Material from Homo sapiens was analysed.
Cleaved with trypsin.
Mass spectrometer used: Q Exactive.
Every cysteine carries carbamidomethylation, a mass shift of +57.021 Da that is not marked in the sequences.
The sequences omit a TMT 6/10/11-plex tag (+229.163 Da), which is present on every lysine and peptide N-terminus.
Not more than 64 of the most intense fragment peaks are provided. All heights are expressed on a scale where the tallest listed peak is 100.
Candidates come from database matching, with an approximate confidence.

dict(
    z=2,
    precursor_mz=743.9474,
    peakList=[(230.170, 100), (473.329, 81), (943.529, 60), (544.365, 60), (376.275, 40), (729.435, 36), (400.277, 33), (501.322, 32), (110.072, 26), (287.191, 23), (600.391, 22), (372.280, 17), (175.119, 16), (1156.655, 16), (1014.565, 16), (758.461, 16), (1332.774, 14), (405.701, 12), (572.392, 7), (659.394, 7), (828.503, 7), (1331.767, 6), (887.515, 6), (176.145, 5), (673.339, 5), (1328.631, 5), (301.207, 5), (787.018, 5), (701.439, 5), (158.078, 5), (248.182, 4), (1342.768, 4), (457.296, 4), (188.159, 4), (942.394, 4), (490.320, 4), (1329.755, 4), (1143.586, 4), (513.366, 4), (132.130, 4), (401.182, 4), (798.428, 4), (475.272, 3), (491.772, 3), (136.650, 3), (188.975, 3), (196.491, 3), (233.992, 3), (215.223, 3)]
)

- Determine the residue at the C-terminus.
  K (lysine).

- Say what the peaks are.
  * 230.170 = whole tag
* 473.329 = y2
* 943.529 = b7
* 544.365 = y3
* 376.275 = y1
* 729.435 = b5
* 400.277 = b2
* 501.322 = b3
* 287.191 = b1
* 600.391 = b4
* 372.280 = a2
* 1014.565 = b8
* 758.461 = y5
* 659.394 = y4
* 828.503 = b6
* 701.439 = a5

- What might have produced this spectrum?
  - GLTVEVDAPK: very strong

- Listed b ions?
  b1, b2, b3, b4, b5, b6, b7 and b8.

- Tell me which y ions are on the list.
  y1, y2, y3, y4 and y5.